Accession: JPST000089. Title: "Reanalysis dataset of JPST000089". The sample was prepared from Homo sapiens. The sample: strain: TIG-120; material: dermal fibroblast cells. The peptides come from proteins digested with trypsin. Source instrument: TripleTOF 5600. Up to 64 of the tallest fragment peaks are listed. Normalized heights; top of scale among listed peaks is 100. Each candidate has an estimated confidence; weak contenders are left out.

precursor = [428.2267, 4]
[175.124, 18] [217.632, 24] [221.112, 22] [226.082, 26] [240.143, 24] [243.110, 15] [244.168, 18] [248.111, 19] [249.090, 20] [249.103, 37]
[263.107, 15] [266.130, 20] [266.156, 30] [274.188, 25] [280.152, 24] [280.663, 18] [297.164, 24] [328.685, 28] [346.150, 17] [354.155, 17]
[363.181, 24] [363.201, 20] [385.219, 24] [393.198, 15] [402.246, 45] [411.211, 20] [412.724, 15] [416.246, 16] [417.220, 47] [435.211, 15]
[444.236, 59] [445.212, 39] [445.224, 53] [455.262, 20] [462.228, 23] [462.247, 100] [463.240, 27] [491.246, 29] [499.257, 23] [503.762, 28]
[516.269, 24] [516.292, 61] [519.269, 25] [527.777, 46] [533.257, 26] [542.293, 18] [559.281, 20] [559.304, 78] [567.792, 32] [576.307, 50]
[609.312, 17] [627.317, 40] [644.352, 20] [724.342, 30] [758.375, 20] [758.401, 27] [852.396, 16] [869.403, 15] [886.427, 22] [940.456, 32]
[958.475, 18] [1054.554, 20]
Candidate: QHPVPPPAQNQNQVR - firm
Modified residues: none; Chemical formula: C73H116N26O22; Calculated mass: 1708.8757 Da; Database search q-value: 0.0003; Observed mass: 1708.878 Da; Residues whose order the peaks leave open: Q1-H2, P7-A8
Identified fragments:
[175.124, 18](y1) [217.632, 24](unknown) [221.112, 22](unknown) [226.082, 26](unknown) [240.143, 24](unknown) [243.110, 15](internal-QN) [244.168, 18](unknown) [248.111, 19](b2-H2O) [249.090, 20](unknown) [249.103, 37](b2-NH3)
[263.107, 15](unknown) [266.130, 20](b2) [266.156, 30](unknown) [274.188, 25](y2) [280.152, 24](b5++) [280.663, 18](unknown) [297.164, 24](unknown) [328.685, 28](b6++) [346.150, 17](b3-NH3) [354.155, 17](unknown)
[363.181, 24](b3) [363.201, 20](unknown) [385.219, 24](y3-NH3) [393.198, 15](unknown) [402.246, 45](y3) [411.211, 20](unknown) [412.724, 15](b8++) [416.246, 16](unknown) [417.220, 47](unknown) [435.211, 15](y7-NH3++)
[444.236, 59](b4-H2O) [445.212, 39](unknown) [445.224, 53](b4-NH3) [455.262, 20](unknown) [462.228, 23](unknown) [462.247, 100](b4) [463.240, 27](unknown) [491.246, 29](unknown) [499.257, 23](y4-NH3) [503.762, 28](unknown)
[516.269, 24](unknown) [516.292, 61](y4) [519.269, 25](y9-NH3++) [527.777, 46](y9++) [533.257, 26](unknown) [542.293, 18](unknown) [559.281, 20](unknown) [559.304, 78](b5) [567.792, 32](y10-NH3++) [576.307, 50](y10++)
[609.312, 17](unknown) [627.317, 40](y5-NH3) [644.352, 20](y5) [724.342, 30](unknown) [758.375, 20](unknown) [758.401, 27](y6) [852.396, 16](unknown) [869.403, 15](unknown) [886.427, 22](unknown) [940.456, 32](y8-NH3)
[958.475, 18](unknown) [1054.554, 20](y9)